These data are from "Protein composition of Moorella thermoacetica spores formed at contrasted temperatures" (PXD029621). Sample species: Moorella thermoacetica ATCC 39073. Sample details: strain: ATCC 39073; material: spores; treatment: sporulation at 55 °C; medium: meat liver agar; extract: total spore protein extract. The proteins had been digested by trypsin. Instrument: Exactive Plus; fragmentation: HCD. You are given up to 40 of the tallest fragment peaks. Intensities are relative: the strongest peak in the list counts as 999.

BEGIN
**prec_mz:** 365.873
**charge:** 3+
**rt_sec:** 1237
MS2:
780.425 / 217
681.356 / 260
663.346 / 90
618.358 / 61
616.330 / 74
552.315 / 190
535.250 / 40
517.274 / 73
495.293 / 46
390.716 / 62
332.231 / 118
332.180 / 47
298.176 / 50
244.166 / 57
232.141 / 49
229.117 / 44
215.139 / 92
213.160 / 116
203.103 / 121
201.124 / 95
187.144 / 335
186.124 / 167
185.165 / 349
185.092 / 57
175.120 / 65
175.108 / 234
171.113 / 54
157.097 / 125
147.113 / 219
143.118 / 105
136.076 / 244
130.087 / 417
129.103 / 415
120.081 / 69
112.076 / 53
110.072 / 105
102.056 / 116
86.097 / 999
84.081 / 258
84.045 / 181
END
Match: TTIVEGYGKK
ID confidence: 99%
Elemental formula: C49H82N12O16
Share of listed intensity explained: 86%
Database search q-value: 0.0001
Precursor neutral mass: 1094.597 Da
Order not fixed by the main ion series: G8-K9
Labelled peaks: L/I immonium at 86.097; y1-NH3 at 130.087; y1-H2O at 129.103; internal-IV-CO at 185.165; internal-TI-CO at 187.144; y6 at 681.356; K-NH3 immonium at 84.081; Y immonium at 136.076; a2 at 175.108; y1 at 147.113; y7 at 780.425; y5 at 552.315; E-H2O immonium at 84.045; internal-GK at 186.124; b2 at 203.103; y3 at 332.231; internal-IV at 213.160; E immonium at 102.056; internal-VE-CO at 201.124; internal-TI at 215.139; y6-H2O at 663.346; y7++ at 390.716; b2-H2O at 185.092; b3-H2O at 298.176; y6-H2O++ at 332.180; y4 at 495.293; internal-VE at 229.117